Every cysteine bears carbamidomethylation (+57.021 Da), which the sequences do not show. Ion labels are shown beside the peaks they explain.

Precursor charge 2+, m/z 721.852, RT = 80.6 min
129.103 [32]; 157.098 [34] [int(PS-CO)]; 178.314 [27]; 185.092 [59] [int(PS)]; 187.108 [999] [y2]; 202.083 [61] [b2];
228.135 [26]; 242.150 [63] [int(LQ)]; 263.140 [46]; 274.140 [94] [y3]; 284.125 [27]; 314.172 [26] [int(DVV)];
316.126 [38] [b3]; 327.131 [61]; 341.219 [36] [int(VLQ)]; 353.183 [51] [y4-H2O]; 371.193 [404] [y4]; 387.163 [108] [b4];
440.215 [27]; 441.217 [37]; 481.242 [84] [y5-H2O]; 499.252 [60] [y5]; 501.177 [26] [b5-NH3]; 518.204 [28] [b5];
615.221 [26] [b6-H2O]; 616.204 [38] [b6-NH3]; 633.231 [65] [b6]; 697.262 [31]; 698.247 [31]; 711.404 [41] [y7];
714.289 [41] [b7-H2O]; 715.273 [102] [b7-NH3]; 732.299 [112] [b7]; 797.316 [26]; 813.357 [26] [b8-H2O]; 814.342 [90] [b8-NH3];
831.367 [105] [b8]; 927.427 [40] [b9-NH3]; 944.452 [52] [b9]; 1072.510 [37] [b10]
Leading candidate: NSNAMDVVLQPSPA
How sure: 99%
Mods: none
Formula: C60H99N17O22S
Calculated monoisotopic mass: 1441.6871 Da
Share of listed intensity explained: 89%
Bonds covered: 11 of 13
Protein: Lysosomal alpha-glucosidase (GAA, P10253)
Protein positions: 314-327
Protein's organism: Homo sapiens
Neutral mass: 1441.689 Da
Peptide ends: one end was not made by the enzyme

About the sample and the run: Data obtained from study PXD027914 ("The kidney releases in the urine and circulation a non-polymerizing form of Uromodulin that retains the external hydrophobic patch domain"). The biological source of the sample is Homo sapiens. The proteins were cleaved with chymotrypsin. Which fragmentation method? HCD.